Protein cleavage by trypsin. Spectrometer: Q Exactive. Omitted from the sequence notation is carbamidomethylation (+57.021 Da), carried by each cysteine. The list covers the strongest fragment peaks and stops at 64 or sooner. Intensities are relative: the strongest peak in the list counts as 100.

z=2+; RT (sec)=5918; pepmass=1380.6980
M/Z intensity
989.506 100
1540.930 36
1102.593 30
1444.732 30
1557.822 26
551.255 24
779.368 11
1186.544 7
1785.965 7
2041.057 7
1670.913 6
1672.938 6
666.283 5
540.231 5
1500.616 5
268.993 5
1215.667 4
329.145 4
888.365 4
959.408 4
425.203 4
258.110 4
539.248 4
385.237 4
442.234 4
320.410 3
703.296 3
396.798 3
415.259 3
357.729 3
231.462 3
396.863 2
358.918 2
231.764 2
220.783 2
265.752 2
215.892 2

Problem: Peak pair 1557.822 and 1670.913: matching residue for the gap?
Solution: That is a gap of 113.091, so it matches leucine or isoleucine (L/I) (residue mass 113.084).

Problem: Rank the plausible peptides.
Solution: QEAIDYANANLLNDILPILDNFDR
Match confidence: confident

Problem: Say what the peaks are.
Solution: 258.110 b2, 329.145 b3, 425.203 b4-NH3, 442.234 b4, 539.248 b5-H2O, 540.231 b5-NH3, 551.255 y4, 666.283 y5, 703.296 b6-NH3, 779.368 y6, 888.365 b8-NH3, 959.408 b9-NH3, 989.506 y8, 1102.593 y9, 1186.544 b11-NH3, 1215.667 y10, 1444.732 y12, 1557.822 y13, 1670.913 y14, 2041.057 y18

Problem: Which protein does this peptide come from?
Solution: Protein GrpE (grpE, A0A0B7GTD2, Treponema phagedenis), residues 83 to 106.